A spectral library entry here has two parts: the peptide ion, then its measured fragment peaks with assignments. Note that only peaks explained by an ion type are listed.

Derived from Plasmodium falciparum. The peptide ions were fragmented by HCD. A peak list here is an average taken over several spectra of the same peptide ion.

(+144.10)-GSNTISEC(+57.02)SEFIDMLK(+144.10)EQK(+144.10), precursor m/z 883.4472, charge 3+
{133.043, 36} <Imm-C(cam)>
{145.107, 42} <intact tag>
{189.087, 10} <SE-CO internal>
{199.071, 17} <SE-H2O internal>
{202.128, 14} <b1>
{216.098, 9} <NT internal>
{217.082, 30} <SE internal>
{248.070, 9} <C(+57.02)S internal>
{289.162, 14} <b2>
{291.215, 100} <y1>
{359.102, 20} <SEC(+57.02)-H2O internal>
{375.211, 12} <a3>
{376.187, 10} <FID internal>
{377.112, 33} <SEC(+57.02) internal>
{401.263, 16} <y2-H2O>
{402.246, 41} <y2-NH3>
{403.206, 65} <b3>
{410.760, 15} <y4^2>
{419.274, 35} <y2>
{467.301, 16} <y5^2>
{486.243, 99} <b4-H2O>
{530.306, 24} <y3-H2O>
{532.823, 69} <y6^2>
{548.317, 45} <y3>
{589.343, 19} <a5>
{590.338, 20} <y7^2>
{599.328, 32} <b5-H2O>
{617.338, 71} <b5>
{646.373, 9} <MLK(+144.10)E internal>
{646.879, 13} <y8^2>
{686.358, 27} <b6-H2O>
{704.370, 24} <b6>
{720.413, 14} <y9^2>
{815.403, 16} <b7-H2O>
{820.514, 47} <y4>
{833.412, 26} <b7>
{933.598, 22} <y5>
{993.444, 10} <b8>
{1064.638, 24} <y6>
{1179.665, 35} <y7>
{1209.516, 16} <b10>
{1292.750, 14} <y8>
How sure: 0.99